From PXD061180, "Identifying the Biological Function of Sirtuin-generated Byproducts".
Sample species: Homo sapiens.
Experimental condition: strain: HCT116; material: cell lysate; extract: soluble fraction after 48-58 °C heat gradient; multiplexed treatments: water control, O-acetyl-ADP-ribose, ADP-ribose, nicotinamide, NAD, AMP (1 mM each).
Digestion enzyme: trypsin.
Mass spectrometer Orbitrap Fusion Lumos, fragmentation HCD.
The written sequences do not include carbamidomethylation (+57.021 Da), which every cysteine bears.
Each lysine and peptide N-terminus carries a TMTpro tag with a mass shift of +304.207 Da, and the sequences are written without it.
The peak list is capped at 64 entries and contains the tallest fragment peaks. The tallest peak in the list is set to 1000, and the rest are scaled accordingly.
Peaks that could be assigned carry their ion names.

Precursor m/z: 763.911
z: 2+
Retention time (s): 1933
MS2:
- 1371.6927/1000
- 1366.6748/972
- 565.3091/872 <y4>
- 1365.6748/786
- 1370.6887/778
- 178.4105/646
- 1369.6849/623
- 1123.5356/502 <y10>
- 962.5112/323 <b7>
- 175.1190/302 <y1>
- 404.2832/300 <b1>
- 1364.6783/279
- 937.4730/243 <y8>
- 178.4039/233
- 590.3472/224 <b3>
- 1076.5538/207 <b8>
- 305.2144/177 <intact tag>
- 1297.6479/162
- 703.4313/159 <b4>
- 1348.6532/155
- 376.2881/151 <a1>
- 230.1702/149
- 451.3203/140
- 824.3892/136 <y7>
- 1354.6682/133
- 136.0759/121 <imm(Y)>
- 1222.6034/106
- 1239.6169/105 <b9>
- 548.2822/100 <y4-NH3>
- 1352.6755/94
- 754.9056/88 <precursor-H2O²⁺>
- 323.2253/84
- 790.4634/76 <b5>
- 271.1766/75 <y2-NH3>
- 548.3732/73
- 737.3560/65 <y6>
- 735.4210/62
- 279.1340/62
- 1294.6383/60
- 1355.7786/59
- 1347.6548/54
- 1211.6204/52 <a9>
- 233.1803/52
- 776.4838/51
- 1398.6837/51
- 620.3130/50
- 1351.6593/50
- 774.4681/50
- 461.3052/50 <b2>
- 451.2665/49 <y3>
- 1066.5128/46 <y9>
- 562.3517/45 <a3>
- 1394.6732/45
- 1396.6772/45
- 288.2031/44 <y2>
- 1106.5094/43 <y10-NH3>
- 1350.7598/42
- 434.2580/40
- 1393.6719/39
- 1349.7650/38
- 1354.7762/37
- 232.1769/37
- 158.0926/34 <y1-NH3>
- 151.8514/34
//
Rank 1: VGELSGDNYLR [0.99]
Molecular formula: C60[13C]7H108N16[15N]2O22; Theoretical neutral mass: 1525.8061 Da; Explained intensity: 38%; Bonds covered: 9 of 10; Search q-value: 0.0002; Observed mass: 1525.807 Da